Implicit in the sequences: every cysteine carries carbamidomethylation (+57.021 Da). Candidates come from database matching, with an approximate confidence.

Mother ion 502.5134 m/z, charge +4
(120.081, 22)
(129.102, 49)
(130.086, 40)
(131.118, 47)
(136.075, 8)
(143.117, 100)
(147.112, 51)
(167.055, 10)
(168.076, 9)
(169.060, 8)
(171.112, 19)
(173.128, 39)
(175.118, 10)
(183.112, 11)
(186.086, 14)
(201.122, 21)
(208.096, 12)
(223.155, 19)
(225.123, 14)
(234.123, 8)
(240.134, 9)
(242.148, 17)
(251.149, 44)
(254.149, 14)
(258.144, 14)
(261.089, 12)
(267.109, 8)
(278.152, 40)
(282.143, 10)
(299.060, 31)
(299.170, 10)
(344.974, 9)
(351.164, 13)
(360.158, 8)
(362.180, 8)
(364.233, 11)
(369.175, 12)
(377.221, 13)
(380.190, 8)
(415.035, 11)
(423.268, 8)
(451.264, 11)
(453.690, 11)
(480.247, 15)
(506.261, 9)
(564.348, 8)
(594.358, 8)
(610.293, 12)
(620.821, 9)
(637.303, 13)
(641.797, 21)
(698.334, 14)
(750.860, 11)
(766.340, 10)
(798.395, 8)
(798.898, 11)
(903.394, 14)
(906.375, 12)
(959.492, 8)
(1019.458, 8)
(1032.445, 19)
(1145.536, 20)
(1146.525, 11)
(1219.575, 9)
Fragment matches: {"147.11": "y1 +K", "278.15": "y2 +M", "377.22": "y3 +V", "506.26": "y4 +E", "637.30": "y5 +M", "766.34": "y6 +E", "903.39": "y7 +H", "1032.45": "y8 +E", "1145.54": "y9 +L", "641.80": "y10(2+) +H", "698.33": "y11(2+) +L", "798.40": "y13(2+) +SI", "242.15": "b2 +IQ", "299.17": "b3 +G", "129.10": "y1-18", "130.09": "y1-17", "225.12": "b2-17", "282.14": "b3-17", "594.36": "b6-18", "240.13": "internal GIS-18", "258.14": "internal GIS", "360.16": "internal MEV", "362.18": "internal HLE-18", "364.23": "internal ILH", "380.19": "internal HLE", "451.26": "internal SILH", "798.90": "y13(2+) 13C"}
First choice: IQGISILHLEHEMEVMK
Probability correct: 99%
Modifications: none
Elemental formula: C88H147N23O26S2
Error: -4.2 ppm
Bonds covered: 14 of 16
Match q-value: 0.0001
Measured neutral mass: 2006.024 Da

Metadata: Sampled organism(s): Mus musculus. The sample: material: male germ cells; fraction: fraction 3. Protease: trypsin. Recorded with HCD fragmentation (instrument: Q Exactive HF).